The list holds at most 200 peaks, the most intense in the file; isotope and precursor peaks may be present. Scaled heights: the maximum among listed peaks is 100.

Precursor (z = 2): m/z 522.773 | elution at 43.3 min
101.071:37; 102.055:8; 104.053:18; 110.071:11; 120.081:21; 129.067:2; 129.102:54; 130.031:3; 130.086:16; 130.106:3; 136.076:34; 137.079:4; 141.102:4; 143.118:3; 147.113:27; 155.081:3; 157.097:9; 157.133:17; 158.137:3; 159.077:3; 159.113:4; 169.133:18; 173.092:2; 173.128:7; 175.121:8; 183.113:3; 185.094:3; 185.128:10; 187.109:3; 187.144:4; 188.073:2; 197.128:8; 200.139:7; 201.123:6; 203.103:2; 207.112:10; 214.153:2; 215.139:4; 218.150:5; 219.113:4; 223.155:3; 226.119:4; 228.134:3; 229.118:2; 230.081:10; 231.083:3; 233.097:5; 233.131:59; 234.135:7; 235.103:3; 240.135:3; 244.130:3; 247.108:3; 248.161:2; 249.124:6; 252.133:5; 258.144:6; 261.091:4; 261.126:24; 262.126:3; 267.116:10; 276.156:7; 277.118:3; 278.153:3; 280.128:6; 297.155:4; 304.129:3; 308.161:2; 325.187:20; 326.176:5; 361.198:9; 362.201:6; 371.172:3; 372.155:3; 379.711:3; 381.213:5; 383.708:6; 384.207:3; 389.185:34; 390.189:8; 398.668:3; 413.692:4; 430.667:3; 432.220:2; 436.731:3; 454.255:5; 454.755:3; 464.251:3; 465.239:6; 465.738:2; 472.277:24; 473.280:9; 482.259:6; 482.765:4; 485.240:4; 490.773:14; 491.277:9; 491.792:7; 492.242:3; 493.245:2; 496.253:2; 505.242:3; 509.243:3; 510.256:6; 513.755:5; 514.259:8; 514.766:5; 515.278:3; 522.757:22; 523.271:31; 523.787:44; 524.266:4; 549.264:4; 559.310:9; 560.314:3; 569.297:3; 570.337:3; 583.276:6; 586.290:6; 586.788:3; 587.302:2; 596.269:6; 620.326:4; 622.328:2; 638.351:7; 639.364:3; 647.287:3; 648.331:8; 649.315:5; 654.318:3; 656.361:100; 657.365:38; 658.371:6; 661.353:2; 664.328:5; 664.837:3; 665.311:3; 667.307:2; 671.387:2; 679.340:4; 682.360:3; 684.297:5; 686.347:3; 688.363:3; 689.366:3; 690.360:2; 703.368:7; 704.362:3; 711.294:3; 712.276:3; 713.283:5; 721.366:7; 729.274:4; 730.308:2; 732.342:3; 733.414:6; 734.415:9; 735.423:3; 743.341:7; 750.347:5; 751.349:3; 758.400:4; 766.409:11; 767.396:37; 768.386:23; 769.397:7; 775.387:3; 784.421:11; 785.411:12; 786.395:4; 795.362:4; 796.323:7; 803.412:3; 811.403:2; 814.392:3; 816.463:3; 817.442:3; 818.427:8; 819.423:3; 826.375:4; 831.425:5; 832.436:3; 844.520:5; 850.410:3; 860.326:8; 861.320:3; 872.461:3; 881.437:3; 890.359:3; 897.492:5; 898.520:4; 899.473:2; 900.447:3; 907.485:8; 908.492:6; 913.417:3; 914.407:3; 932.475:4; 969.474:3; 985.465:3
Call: M[+15.9949]LQPSPVEK
Certainty: confident
Could also be: n/a
PTMs: oxidation on M1
Molecular formula: C45H77N11O15S
Monoisotopic mass: 1043.5321 Da
Explained intensity: 43%
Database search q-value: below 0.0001
Observed mass: 1043.531 Da
Stretches of unproven order: M1-L2, P6-V7
What each peak is:
y1	147.11
y2	276.16
y4	472.28
y5	559.31
y6	656.36
y7	784.42
b2	261.13
b3	389.19
y1-H2O	129.10
y1-NH3	130.09
y2-H2O	258.14
y6-H2O	638.35
y7-H2O	766.41
y7-NH3	767.40
y7-H2O^2	383.71
b2-CH4SO	197.13
b3-CH4SO	325.19
b3-H2O	371.17
b3-NH3	372.16
a2	233.13
precursor-CH4SO^2	490.77
precursor-NH3^2	514.26
internal PSPV	381.21
internal PSPVE	510.26
immonium Q	101.07
immonium E	102.06
immonium M	104.05
y1-H2O isotope	130.11
a2 isotope	234.14
b2 isotope	262.13
y7-H2O^2 isotope	384.21
b3 isotope	390.19
y4 isotope	473.28
precursor-CH4SO^2 isotope	491.28
y5 isotope	560.31
y6 isotope	657.37
y6 2nd isotope	658.37

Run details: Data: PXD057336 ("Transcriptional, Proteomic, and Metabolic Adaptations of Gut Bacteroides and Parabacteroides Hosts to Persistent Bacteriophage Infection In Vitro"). Cleavage enzyme: trypsin. Acquired on Orbitrap Exploris 480 with HCD.